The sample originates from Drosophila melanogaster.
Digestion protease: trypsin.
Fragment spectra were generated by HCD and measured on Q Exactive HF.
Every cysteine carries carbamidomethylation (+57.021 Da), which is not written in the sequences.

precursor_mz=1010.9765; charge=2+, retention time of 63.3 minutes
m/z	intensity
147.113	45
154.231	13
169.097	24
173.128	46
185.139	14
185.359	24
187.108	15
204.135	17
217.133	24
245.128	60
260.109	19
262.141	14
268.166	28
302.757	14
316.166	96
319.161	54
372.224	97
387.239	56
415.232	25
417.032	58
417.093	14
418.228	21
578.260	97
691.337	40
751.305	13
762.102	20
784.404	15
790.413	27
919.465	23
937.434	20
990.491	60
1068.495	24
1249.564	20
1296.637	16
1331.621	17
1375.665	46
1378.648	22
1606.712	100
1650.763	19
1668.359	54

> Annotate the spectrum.
147.113 is y_1 | 262.141 is y_2 | 319.161 is y_3 | 418.228 is y_4 | 578.260 is y_5 | 691.337 is y_6 | 790.413 is y_7 | 919.465 is y_8 | 990.491 is y_9 | 1378.648 is y_12 | 1606.712 is y_15 | 937.434 is y_18++ | 245.128 is b_2 | 316.166 is b_3 | 415.232 is b_4 | 217.133 is a_2 | 387.239 is a_4 | 169.097 is int(PA) | 268.166 is int(PAV)

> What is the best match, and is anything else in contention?
FPAVGGNECVAEVICVGDK
Probability correct: 99%

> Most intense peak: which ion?
The ion y_15 gives the peak at m/z 1606.712; it corresponds to the last 15 residues (GGNECVAEVICVGDK), charge 1+.

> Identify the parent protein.
Enoyl-[acyl-carrier-protein] reductase, mitochondrial (Mecr, Q9V6U9), residues 80 to 98 (not unique: other genes encoding it, 1).